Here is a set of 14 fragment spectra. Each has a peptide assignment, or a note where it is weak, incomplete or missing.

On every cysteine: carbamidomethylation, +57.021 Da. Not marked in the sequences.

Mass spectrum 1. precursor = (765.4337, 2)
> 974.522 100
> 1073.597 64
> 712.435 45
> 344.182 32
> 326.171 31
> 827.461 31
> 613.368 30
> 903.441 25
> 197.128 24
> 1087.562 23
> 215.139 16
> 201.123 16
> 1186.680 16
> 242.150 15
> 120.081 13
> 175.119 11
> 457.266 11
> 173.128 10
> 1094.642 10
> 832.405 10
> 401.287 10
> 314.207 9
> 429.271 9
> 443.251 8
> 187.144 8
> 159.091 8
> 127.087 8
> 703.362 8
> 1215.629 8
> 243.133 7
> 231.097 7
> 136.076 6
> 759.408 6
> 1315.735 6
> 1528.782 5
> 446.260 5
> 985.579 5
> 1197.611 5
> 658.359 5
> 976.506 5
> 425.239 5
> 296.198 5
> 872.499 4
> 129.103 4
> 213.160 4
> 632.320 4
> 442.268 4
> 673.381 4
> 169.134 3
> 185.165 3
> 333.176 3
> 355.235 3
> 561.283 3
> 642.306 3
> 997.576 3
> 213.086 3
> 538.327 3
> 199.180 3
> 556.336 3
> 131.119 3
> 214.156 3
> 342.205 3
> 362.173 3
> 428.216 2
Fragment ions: 175.119 (y1), 401.287 (y3), 613.368 (y5), 712.435 (y6), 827.461 (y7), 974.522 (y8), 1073.597 (y9), 1186.680 (y10), 1315.735 (y11), 215.139 (b2), 344.182 (b3), 457.266 (b4), 556.336 (b5), 197.128 (b2-H2O), 326.171 (b3-H2O), 538.327 (b5-H2O), 187.144 (a2), 429.271 (a4), 185.165 (int. IV-CO), 213.086 (int. PD), 213.160 (int. IV), 231.097 (int. TE), 243.133 (int. EI), 342.205 (int. EIV), 362.173 (int. VFD), 425.239 (int. VPDL), 443.251 (int. TEIV), 120.081 (Imm-F)
Leading candidate: LTEIVFDVPDLIR
Confidence: confident
From protein: Probable FAD-dependent oxidoreductase PA4991 (PA4991, Q9HUH4) | Species: Pseudomonas aeruginosa

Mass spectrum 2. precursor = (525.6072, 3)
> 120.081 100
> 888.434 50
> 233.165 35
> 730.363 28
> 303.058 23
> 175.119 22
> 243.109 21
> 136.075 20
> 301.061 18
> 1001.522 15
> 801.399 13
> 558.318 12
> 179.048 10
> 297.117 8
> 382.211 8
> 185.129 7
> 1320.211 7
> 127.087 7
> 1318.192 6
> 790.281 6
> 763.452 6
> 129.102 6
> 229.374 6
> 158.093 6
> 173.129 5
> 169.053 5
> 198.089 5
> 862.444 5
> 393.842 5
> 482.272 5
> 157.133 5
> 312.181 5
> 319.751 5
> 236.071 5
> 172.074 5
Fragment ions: 175.119 (y1), 312.181 (y2), 558.318 (y4), 730.363 (y6), 801.399 (y7), 888.434 (y8), 1001.522 (y9), 158.093 (y1-NH3), 233.165 (a2), 157.133 (int. AL-CO), 172.074 (int. GN), 185.129 (int. AL), 243.109 (int. GNA), 120.081 (Imm-F)
Leading candidate: FLGNAALSAGDFVHR
Confidence: confident

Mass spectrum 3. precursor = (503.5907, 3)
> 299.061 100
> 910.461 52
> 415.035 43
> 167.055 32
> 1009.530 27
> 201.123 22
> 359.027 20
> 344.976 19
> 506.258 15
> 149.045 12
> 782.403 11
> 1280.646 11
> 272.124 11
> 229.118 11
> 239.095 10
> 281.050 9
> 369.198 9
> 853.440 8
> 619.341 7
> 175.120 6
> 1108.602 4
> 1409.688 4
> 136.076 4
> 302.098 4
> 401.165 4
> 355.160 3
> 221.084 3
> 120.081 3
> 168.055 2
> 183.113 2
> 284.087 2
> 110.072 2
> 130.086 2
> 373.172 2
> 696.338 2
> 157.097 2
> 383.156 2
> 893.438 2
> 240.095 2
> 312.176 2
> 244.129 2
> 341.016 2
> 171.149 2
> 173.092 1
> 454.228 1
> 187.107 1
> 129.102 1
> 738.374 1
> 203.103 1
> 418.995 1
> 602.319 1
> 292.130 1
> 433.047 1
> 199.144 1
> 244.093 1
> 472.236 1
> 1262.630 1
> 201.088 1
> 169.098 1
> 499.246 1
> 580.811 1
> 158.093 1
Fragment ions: 175.120 (y1), 312.176 (y2), 369.198 (y3), 506.258 (y4), 619.341 (y5), 782.403 (y6), 853.440 (y7), 910.461 (y8), 1009.530 (y9), 1108.602 (y10), 1280.646 (y12), 1409.688 (y13), 229.118 (b2), 401.165 (b4), 158.093 (y1-NH3), 602.319 (y5-NH3), 893.438 (y8-NH3), 1262.630 (y12-H2O), 696.338 (y13-H2O 2+), 383.156 (b4-H2O), 201.123 (a2), 373.172 (a4), 129.102 (int. VG-CO), 157.097 (int. VG), 171.149 (int. VV-CO), 199.144 (int. VV), 272.124 (int. GDV), 284.087 (int. EGD-H2O), 292.130 (int. GAY), 302.098 (int. EGD), 110.072 (Imm-H), 136.076 (Imm-Y)
Leading candidate: VEGDVVGAYLHGHR
Confidence: confident
From protein: Elongation factor Ts (tsf, O82851) | Species: Pseudomonas aeruginosa

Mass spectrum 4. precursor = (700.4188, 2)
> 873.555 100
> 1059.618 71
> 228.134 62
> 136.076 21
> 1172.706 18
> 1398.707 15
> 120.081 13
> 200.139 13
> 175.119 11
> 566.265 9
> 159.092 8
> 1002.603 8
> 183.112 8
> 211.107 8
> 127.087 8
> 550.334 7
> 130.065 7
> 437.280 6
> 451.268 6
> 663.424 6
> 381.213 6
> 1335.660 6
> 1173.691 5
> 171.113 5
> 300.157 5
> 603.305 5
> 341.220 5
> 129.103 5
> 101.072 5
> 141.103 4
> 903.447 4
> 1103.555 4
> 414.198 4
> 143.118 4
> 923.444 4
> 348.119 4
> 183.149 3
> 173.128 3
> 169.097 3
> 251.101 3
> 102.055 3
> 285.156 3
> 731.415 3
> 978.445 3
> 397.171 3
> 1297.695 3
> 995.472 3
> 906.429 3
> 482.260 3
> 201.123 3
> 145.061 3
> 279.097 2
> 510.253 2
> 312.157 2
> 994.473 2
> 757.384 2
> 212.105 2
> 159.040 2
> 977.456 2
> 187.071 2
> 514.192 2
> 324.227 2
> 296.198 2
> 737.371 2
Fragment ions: 175.119 (y1), 451.268 (y3), 550.334 (y4), 663.424 (y5), 873.555 (y7), 437.280 (y7 2+), 1002.603 (y8), 1059.618 (y9), 1172.706 (y10), 228.134 (b2), 341.220 (b3), 211.107 (b2-NH3), 381.213 (b4-NH3), 510.253 (b5-NH3), 200.139 (a2), 143.118 (int. IG-CO), 171.113 (int. IG), 187.071 (int. GE), 285.156 (int. NIG), 300.157 (int. IGE), 324.227 (int. PLL), 414.198 (int. NIGE), 102.055 (Imm-E), 136.076 (Imm-Y)
Leading candidate: LNIGEPLLVYLR
Confidence: confident

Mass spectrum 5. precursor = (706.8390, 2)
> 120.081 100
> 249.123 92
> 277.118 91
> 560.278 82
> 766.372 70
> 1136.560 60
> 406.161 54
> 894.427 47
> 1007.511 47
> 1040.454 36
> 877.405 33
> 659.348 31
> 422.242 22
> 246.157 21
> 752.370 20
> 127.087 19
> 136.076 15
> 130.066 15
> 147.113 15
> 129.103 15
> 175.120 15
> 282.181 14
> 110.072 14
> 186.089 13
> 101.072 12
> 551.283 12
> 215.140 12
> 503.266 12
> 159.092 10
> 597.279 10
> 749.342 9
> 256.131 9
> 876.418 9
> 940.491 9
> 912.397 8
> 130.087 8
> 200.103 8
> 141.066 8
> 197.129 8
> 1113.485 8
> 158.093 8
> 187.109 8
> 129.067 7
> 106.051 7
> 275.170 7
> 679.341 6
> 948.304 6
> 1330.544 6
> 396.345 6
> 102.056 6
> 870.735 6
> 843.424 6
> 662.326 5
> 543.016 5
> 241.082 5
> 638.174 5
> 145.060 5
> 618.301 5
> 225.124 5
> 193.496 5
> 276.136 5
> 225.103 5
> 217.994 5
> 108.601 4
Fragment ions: 147.113 (y1), 275.170 (y2), 422.242 (y3), 551.283 (y4), 679.341 (y5), 766.372 (y6), 894.427 (y7), 1007.511 (y8), 1136.560 (y9), 277.118 (b2), 406.161 (b3), 129.103 (y1-H2O), 130.087 (y1-NH3), 749.342 (y6-NH3), 876.418 (y7-H2O), 877.405 (y7-NH3), 249.123 (a2), 276.136 (int. FQ), 101.072 (Imm-Q), 102.056 (Imm-E), 120.081 (Imm-F)
Leading candidate: FEELQSQEFQK
Confidence: confident
From protein: Energy-dependent translational throttle protein EttA (ettA, A0A069PXD9) | Species: Pseudomonas aeruginosa

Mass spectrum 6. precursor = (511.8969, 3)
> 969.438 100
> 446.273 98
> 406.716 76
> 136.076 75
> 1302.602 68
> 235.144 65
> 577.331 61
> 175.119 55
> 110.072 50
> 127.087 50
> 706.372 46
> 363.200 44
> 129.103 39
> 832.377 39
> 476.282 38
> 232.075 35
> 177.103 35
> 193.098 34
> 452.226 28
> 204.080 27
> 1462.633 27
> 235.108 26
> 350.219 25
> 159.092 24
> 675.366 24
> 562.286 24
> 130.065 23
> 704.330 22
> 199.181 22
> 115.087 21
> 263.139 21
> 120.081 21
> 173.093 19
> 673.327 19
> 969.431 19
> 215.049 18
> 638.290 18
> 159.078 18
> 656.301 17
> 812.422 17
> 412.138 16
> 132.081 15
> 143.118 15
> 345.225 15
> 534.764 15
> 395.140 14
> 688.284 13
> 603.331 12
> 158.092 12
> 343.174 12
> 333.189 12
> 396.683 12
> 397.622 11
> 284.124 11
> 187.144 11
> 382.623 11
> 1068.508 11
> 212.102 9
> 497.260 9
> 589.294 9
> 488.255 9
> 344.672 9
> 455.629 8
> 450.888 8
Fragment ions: 175.119 (y1), 345.225 (y3), 589.294 (y5), 832.377 (y7), 969.438 (y8), 1068.508 (y9), 1302.602 (y11), 1462.633 (y12), 232.075 (b2), 158.092 (y1-NH3), 204.080 (a2), 395.140 (int. CAY), 110.072 (Imm-H), 136.076 (Imm-Y)
Leading candidate: ACAYVHQDEDAVR
Confidence: confident
From protein: Glutamyl-tRNA reductase (hemA, P42807) | Species: Pseudomonas aeruginosa

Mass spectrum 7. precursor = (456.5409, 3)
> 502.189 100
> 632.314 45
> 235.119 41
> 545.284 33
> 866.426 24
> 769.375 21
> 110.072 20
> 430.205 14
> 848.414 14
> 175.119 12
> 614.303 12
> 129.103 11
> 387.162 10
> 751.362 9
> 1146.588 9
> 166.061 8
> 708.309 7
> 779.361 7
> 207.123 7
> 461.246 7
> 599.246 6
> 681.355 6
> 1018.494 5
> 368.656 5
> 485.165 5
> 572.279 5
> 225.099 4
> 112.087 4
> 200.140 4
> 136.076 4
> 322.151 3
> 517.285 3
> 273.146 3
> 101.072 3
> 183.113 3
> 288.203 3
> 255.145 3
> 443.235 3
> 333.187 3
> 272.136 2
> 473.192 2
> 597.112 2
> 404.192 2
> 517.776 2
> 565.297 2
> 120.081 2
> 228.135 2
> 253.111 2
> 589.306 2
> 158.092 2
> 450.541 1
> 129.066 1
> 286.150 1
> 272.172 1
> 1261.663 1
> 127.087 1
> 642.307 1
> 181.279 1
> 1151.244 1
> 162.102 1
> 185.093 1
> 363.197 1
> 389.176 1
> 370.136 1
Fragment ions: 175.119 (y1), 545.284 (y4), 273.146 (y4 2+), 632.314 (y5), 769.375 (y6), 866.426 (y7), 272.136 (b2), 387.162 (b3), 502.189 (b4), 599.246 (b5), 368.656 (b6 2+), 158.092 (y1-NH3), 614.303 (y5-H2O), 751.362 (y6-H2O), 848.414 (y7-H2O), 370.136 (b3-NH3), 485.165 (b4-NH3), 450.541 (parent-H2O 3+), 185.093 (int. SP), 207.123 (int. PH-CO), 225.099 (int. HS), 235.119 (int. PH), 322.151 (int. PHS), 110.072 (Imm-H), 112.087 (Imm-R-NH3)
Leading candidate: RDDDPHSPWSR
Confidence: confident

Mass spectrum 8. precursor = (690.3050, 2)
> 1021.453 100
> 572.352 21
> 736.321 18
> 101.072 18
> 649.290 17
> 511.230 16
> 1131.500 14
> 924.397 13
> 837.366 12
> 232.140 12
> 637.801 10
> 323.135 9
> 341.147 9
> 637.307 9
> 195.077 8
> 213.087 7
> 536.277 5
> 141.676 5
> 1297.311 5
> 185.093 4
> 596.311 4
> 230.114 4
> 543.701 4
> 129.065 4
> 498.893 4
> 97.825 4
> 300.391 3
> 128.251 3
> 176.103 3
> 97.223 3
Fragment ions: 232.140 (y2), 649.290 (y7), 736.321 (y8), 837.366 (y9), 924.397 (y10), 1021.453 (y11), 511.230 (y11 2+), 1131.500 (y12-H2O), 213.087 (b2-H2O), 341.147 (b3-H2O), 185.093 (int. PS), 230.114 (int. TQ), 101.072 (Imm-Q)
Leading candidate: ETQPSTSGGTSDGR
Confidence: probable
From protein: Succinyl-diaminopimelate desuccinylase (dapE, Q9I4H5) | Species: Pseudomonas aeruginosa

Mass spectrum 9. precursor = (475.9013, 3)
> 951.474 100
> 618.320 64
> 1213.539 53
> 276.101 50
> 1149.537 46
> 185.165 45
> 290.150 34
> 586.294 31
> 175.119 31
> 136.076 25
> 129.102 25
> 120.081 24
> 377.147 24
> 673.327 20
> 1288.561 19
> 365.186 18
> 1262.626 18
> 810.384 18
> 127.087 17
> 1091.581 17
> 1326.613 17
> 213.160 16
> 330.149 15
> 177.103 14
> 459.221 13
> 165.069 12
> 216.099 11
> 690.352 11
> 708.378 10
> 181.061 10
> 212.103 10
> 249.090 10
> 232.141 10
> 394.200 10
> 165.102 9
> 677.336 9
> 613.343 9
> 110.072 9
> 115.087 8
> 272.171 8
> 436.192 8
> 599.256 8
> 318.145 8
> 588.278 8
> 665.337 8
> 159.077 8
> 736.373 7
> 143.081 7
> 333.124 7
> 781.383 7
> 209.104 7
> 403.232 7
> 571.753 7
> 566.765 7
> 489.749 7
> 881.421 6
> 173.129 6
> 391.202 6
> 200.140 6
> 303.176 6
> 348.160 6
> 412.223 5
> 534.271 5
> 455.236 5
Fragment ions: 175.119 (y1), 232.141 (y2), 586.294 (y5), 673.327 (y6), 810.384 (y7), 881.421 (y8), 571.753 (y10 2+), 1213.539 (y11), 1326.613 (y12), 213.160 (b2), 1149.537 (y11-CH4SO), 1262.626 (y12-CH4SO), 185.165 (a2), 333.124 (int. ANM[+15.9949]), 110.072 (Imm-H)
Leading candidate: VLANM[+15.9949]AHSPQEGR
Confidence: confident
From protein: Antiactivator FleN (fleN, G3XD64) | Species: Pseudomonas aeruginosa

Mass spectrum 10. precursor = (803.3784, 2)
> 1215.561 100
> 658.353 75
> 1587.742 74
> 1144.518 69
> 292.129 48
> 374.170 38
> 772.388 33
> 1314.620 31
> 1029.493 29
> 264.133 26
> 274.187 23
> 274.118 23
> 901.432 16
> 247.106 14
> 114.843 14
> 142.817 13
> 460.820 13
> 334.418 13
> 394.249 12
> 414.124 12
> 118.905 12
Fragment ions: 274.187 (y2), 658.353 (y6), 772.388 (y7), 901.432 (y8), 1029.493 (y9), 1144.518 (y10), 1215.561 (y11), 1314.620 (y12), 292.129 (b2), 274.118 (b2-H2O), 374.170 (b3-NH3), 264.133 (a2)
Leading candidate: QYVADQENPSAEVR
Confidence: confident

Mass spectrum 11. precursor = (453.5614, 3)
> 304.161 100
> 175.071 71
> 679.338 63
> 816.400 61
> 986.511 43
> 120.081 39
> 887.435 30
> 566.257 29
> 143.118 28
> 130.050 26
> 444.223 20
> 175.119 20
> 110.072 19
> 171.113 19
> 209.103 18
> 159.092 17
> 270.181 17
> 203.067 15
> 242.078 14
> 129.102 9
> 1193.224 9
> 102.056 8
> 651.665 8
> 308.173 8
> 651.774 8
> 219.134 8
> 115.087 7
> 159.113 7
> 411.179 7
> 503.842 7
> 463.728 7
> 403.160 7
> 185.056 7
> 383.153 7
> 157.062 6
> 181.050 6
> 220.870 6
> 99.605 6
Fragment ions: 175.119 (y1), 304.161 (y2), 566.257 (y4), 679.338 (y5), 816.400 (y6), 887.435 (y7), 444.223 (y7 2+), 986.511 (y8), 203.067 (b2), 185.056 (b2-H2O), 242.078 (b3-H2O), 175.071 (a2), 143.118 (int. GI-CO), 171.113 (int. GI), 209.103 (int. AH), 270.181 (int. GIV), 308.173 (int. VAH), 102.056 (Imm-E), 110.072 (Imm-H), 120.081 (Imm-F)
Leading candidate: DSGIVAHLFDER
Confidence: confident
From protein: Phosphoenolpyruvate synthase (ppsA, Q02KR1) | Species: Pseudomonas aeruginosa

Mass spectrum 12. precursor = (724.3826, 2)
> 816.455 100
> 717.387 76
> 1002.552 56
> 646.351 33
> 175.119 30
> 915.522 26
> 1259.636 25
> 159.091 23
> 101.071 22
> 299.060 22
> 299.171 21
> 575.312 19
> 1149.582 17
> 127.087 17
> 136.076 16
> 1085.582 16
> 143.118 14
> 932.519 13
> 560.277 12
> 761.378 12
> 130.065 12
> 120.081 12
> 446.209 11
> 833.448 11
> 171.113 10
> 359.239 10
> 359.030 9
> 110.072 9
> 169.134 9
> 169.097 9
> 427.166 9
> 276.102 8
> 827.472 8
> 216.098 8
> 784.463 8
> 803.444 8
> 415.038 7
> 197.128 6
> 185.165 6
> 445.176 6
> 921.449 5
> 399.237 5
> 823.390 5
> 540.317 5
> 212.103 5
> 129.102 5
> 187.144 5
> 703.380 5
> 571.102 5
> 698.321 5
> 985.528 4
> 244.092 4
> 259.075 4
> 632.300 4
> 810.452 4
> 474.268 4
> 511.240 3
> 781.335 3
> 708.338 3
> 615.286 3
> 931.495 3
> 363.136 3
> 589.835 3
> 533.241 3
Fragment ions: 175.119 (y1), 359.239 (y3), 474.268 (y4), 575.312 (y5), 646.351 (y6), 717.387 (y7), 816.455 (y8), 915.522 (y9), 1002.552 (y10), 1149.582 (y11), 171.113 (b2), 299.171 (b3), 446.209 (b4), 533.241 (b5), 632.300 (b6), 985.528 (y10-NH3), 1259.636 (y12-H2O), 615.286 (b6-NH3), 143.118 (a2), 276.102 (int. QM[+15.9949]), 101.071 (Imm-Q)
Leading candidate: GLQM[+15.9949]SVVAATDAIR
Confidence: confident
From protein: Beta-ketoacyl-[acyl-carrier-protein] synthase FabY (fabY, Q9HU15) | Species: Pseudomonas aeruginosa

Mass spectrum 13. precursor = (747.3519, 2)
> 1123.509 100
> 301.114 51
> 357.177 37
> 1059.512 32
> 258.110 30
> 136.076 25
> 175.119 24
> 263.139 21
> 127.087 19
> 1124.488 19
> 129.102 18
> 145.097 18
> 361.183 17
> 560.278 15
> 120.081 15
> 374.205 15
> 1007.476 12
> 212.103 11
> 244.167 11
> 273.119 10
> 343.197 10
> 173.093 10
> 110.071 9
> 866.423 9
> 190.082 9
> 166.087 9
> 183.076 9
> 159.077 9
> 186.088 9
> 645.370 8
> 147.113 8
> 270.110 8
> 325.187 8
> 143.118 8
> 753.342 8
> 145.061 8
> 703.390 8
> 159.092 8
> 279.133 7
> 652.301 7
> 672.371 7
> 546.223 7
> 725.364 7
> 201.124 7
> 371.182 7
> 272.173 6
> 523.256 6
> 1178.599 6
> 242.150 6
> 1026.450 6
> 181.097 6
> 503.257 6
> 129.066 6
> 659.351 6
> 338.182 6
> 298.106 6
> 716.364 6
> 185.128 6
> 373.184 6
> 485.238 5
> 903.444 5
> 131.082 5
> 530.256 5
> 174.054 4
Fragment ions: 147.113 (y1), 523.256 (y5), 652.301 (y6), 753.342 (y7), 866.423 (y8), 1026.450 (y9), 1123.509 (y10), 258.110 (b3), 129.102 (y1-H2O), 201.124 (y2-NH3), 1059.512 (y10-CH4SO), 183.076 (b2-H2O), 173.093 (a2), 242.150 (int. AGL)
Leading candidate: EAGLPCLTEASM[+15.9949]AK
Confidence: confident

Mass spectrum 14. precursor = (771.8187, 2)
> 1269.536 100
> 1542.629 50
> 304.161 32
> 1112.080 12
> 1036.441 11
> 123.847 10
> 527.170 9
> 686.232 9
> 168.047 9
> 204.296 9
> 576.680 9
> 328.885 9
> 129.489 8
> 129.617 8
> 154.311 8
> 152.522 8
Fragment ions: 304.161 (y2), 1269.536 (y10), 1542.629 (parent)
Leading candidate: GTDPDDEEKHDER
Confidence: possible

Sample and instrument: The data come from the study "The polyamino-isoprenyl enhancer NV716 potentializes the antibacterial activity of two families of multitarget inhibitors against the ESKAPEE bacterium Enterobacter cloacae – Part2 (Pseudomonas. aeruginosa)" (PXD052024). Taxon: Pseudomonas aeruginosa BWHPSA046. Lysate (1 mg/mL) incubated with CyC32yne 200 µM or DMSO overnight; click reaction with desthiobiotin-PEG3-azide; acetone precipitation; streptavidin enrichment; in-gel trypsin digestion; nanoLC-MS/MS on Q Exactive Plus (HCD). Protein digestion was performed with trypsin. Instrument: Q Exactive Plus. Fragment m/z values are singly charged equivalents where a charge could be assigned, and as recorded otherwise.